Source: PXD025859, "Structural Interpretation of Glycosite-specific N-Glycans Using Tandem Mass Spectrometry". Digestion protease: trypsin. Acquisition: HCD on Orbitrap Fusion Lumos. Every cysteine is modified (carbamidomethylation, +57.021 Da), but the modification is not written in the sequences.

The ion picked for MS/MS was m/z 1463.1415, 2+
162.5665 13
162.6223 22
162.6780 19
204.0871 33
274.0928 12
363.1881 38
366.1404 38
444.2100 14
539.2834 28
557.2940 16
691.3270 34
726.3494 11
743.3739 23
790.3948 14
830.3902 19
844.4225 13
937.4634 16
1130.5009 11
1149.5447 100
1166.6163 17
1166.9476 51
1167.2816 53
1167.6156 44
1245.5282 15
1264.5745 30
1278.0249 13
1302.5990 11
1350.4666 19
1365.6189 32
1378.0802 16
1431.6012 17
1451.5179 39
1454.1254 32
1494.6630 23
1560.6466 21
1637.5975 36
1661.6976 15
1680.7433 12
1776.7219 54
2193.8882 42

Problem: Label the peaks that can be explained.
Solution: 363.1881: y3+, 691.3270: y6+, 790.3948: y7+, 830.3902: b8+, 937.4634: y8+, 1130.5009: b12+, 1149.5447: y10+, 1245.5282: b13+, 1264.5745: y11+, 1278.0249: y23++, 1365.6189: y12+, 1378.0802: y25++, 1431.6012: b14+, 1454.1254: prec-H2O++, 1494.6630: y13+, 1560.6466: b15+, 1661.6976: b16+, 1680.7433: y14+, 1776.7219: b17+, 2193.8882: y20-NH3+

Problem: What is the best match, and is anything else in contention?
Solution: AVSITQDDGGADDWETDPDFVNDVSEK
Reliability: 99%

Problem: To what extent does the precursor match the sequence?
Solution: Error in ppm: +7.3 (calculated m/z 1463.1309).

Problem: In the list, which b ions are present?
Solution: b8, b12, b13, b14, b15, b16 and b17.